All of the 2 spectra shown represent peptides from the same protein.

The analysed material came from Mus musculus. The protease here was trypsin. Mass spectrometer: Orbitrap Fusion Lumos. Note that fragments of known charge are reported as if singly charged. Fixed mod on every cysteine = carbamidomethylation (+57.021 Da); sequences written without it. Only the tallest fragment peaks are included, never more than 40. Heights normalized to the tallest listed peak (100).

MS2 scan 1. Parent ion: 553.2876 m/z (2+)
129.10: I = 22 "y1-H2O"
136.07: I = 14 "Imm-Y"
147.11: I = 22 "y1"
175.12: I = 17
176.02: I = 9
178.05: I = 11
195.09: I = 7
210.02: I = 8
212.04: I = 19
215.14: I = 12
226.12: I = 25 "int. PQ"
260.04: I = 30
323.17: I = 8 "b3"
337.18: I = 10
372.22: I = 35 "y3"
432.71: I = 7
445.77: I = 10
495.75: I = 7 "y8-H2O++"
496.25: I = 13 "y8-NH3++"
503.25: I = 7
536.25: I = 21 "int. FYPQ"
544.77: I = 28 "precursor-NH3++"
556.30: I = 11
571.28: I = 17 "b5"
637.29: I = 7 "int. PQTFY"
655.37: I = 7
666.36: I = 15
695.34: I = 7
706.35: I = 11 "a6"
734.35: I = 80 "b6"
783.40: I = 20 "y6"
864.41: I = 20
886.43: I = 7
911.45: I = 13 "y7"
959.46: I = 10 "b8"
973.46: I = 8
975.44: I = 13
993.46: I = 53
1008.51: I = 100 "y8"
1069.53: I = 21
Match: PPQTFYPQK (prob. 0.99)

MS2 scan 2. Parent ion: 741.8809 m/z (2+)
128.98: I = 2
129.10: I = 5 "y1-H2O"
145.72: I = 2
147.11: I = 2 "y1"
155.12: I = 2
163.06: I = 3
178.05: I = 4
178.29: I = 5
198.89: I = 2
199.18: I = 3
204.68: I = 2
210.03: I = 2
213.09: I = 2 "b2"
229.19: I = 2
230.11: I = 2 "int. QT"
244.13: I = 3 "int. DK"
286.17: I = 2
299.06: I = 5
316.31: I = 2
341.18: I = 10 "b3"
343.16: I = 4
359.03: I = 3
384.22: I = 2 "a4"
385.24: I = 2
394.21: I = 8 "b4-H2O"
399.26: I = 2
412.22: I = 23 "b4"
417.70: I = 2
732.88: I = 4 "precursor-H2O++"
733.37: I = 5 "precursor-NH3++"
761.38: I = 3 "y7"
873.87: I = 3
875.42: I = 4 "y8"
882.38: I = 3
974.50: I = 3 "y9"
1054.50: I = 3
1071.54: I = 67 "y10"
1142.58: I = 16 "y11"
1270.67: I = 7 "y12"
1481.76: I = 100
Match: PDKAPVNGAEQTQK (prob. 0.99)

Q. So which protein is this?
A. Tight junction protein 1 (Tjp1, P39447).